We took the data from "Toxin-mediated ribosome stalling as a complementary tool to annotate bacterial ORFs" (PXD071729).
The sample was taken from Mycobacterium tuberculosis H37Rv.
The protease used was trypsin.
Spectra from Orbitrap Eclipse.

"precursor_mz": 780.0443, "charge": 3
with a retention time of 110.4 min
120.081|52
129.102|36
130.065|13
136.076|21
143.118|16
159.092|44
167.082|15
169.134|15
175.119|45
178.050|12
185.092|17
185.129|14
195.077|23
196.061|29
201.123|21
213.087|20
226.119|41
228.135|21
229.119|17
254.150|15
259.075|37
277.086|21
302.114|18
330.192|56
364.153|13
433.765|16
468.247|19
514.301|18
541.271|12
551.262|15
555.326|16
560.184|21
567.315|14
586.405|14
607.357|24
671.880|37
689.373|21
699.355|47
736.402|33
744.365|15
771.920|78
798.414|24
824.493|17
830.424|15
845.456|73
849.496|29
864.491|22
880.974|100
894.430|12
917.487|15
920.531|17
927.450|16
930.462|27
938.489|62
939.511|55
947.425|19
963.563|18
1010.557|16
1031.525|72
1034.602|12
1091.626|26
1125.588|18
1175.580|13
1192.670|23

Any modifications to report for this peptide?
Yes, list oxidation on M2.

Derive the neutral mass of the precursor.
It comes to 2337.111 Da, via (m/z − 1.00728) × 3.

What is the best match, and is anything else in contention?
EM(+15.99)WDAFAEEYLAPVRPLER (very high)

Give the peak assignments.
880.974 is y15++, 771.920 is y13++, 845.456 is y14++, 1031.525 is y17++, 938.489 is y16++, 120.081 is immonium F, 175.119 is y1, 159.092 is immonium W, 259.075 is b2-H2O, 671.880 is y11++, 736.402 is y12++, 849.496 is y7-NH3, 607.357 is y10++, 277.086 is b2, 560.184 is b4-H2O, 136.076 is immonium Y, 213.087 is b2-CH4SO, 514.301 is y4, 302.114 is int WD, 920.531 is y8-NH3, 433.765 is y7++, 185.129 is int LA

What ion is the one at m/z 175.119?
mz=175.119; ion=y1; description=the last residue (R), charge 1+